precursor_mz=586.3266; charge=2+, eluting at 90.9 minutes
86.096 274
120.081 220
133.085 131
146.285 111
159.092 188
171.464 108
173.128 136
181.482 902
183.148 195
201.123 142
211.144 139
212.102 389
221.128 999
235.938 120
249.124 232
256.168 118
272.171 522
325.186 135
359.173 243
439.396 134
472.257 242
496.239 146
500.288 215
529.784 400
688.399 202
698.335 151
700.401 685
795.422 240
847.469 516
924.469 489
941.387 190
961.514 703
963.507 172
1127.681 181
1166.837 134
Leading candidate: LPNFLSVEPR [very strong]
Precursor mass error: -0.9 ppm
Intensity explained: 51%
Bond coverage: 6 of 9
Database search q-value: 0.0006
Source protein: RNA polymerase-associated protein LEO1 (LEO1, Q8WVC0)
Position in protein: 378-387
Organism: Homo sapiens
Observed mass: 1170.639 Da
Order not fixed by the main ion series: L5-S6, V7-E8, P9-R10
Ions assigned: Imm-L/I = 86.10; Imm-F = 120.08; internal-LS-CO = 173.13; a2 = 183.15; internal-LS = 201.12; b2 = 211.14; internal-PN = 212.10; y2 = 272.17; b3 = 325.19; internal-PNF = 359.17; b4 = 472.26; y4 = 500.29; y9++ = 529.78; y6 = 700.40; y7 = 847.47; y8 = 961.51

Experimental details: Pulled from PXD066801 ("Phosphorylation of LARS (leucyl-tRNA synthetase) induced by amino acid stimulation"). Organism: Homo sapiens. Sample details: strain: HEK293T; material: cells; genotype: overexpression of FLAG-tagged LARS; extract: anti-FLAG affinity purification, in-gel digest of LARS band. The proteins underwent trypsin digestion. Acquisition was done on Orbitrap Eclipse.